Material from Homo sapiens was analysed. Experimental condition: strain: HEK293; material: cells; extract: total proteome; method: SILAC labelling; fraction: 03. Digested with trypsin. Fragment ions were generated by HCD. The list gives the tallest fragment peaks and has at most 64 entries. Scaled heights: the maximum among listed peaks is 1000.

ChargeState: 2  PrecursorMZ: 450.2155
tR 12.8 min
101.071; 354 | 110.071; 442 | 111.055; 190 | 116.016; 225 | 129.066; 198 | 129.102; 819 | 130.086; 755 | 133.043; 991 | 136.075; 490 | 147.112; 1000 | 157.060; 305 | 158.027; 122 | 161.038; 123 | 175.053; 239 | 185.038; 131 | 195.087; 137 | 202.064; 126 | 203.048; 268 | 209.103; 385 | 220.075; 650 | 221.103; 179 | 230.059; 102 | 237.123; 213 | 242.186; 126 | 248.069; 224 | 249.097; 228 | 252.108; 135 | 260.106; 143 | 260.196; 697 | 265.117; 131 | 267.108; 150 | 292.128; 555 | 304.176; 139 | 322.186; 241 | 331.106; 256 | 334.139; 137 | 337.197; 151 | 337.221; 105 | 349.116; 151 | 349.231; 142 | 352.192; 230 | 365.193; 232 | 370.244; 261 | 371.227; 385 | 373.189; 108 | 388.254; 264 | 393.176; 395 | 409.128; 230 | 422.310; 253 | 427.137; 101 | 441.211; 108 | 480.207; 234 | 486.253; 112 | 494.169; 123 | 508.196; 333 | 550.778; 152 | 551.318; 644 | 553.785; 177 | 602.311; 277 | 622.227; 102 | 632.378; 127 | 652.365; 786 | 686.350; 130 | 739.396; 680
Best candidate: C(+57.02)STYQIK (prob. 99%)
Mods: carbamidomethylation on C1; Chemical formula: C38H62N10O13S; Calculated monoisotopic mass: 898.4219 Da; Error: -6.0 ppm; Share of listed intensity explained: 62%; Backbone bonds with an ion: 6 of 6; From protein: Tyrosine-protein phosphatase non-receptor type 13 (PTPN13, Q12923); Protein's organism: Homo sapiens; Measured neutral mass: 898.416 Da
Matched peaks:
147.112  y1
133.043  a1
129.102  y1-H2O
652.365  y5
130.086  y1-NH3
260.196  y2
739.396  y6
220.075  a2
551.318  y4
292.128  internal YQ
136.075  imm Y
393.176  internal TYQ
371.227  y3-NH3
101.071  imm Q
388.254  y3
370.244  y3-H2O
331.106  b3-H2O
480.207  internal STYQ
248.069  b2
237.123  internal TY-CO
349.116  b3
265.117  internal TY
242.186  y2-H2O
494.169  b4-H2O
441.211  precursor-H2O²⁺
230.059  b2-H2O
622.227  b5-H2O